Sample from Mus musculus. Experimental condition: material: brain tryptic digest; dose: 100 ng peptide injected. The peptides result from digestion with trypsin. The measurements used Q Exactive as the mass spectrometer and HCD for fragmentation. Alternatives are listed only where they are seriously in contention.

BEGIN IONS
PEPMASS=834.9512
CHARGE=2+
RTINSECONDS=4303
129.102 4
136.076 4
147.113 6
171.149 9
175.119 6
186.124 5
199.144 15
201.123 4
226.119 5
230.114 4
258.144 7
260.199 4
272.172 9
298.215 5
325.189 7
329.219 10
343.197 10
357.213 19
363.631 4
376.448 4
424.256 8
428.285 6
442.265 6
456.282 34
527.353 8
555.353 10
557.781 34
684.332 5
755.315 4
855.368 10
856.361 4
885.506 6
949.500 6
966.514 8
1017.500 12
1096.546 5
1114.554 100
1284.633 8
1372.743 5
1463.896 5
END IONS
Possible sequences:
1. VVVSGLPPSGSWQDLK (0.99)
Chemical formula: C76H121N19O23
Calculated mass: 1667.8883 Da
Precursor error: -0.3 ppm
Matched intensity: 62%
Backbone bonds with an ion: 7 of 15
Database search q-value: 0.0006
Protein's organism: Mus musculus
Measured neutral mass: 1667.888 Da
Peaks accounted for: y1-H2O (129.102) | y1 (147.113) | a2 (171.149) | b2 (199.144) | SGL internal (258.144) | y2 (260.199) | b3 (298.215) | VVSG internal (343.197) | y3-H2O (357.213) | b5-H2O (424.256) | b5 (442.265) | a6 (527.353) | b6 (555.353) | y10 2+ (557.781) | y9 (1017.500) | y10-H2O (1096.546) | y10 (1114.554)